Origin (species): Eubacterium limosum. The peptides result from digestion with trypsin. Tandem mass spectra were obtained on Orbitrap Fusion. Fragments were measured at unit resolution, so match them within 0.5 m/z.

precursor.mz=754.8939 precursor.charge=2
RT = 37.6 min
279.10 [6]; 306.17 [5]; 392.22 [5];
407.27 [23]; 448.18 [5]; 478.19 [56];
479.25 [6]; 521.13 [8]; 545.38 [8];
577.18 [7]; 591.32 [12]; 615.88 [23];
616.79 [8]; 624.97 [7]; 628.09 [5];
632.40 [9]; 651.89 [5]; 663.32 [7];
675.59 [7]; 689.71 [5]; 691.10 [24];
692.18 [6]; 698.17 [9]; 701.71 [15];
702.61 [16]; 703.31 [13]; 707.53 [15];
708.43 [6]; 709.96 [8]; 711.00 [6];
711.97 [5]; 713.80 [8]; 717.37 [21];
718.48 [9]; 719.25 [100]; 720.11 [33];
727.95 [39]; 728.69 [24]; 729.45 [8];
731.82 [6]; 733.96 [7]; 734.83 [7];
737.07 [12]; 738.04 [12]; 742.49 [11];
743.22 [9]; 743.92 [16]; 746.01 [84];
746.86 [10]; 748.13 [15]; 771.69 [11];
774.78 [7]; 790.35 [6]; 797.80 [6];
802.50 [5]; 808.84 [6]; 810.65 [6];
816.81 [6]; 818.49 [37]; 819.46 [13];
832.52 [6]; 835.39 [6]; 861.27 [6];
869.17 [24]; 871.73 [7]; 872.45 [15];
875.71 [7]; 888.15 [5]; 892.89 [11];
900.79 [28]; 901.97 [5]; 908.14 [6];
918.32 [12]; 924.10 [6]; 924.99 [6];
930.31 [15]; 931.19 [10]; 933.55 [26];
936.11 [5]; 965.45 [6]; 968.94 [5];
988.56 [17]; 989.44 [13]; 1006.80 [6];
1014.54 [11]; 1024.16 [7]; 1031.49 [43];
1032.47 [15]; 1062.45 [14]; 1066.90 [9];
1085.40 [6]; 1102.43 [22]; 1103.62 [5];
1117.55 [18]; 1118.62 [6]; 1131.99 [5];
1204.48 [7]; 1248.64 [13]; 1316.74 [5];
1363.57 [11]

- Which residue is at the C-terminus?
  Arginine, i.e. R.

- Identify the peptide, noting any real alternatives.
  DYIEGINLLATMR
Reliability: 99%

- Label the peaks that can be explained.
  precursor-H2O^2+ = 746.01; y4 = 478.19; b9 = 1031.49; y7 = 818.49; b6 = 691.10; y11^2+ = 615.88; y3 = 407.27; b10 = 1102.43; y10 = 1117.55; y9 = 988.56; b9 13C = 1032.47; y9 13C = 989.44; y7 13C = 819.46; b8 = 918.32; y5 = 591.32; b9-NH3 = 1014.54; b4 = 521.13; a6 = 663.32; b2 = 279.10; y10 13C = 1118.62; b6 13C = 692.18; y4 13C = 479.25; b3 = 392.22; b12-H2O = 1316.74; y2 = 306.17; b10 13C = 1103.62

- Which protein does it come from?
  alanine transaminase (B2M23_13150, A0AAC9QUW8), residues 263 to 275; the same sequence is also encoded elsewhere (other genes: 2).

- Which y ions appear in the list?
  y2, y3, y4, y5, y7, y9, y10 and y11.

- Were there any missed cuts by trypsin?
  No missed cleavages.

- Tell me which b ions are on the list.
  b2, b3, b4, b6, b8, b9 and b10.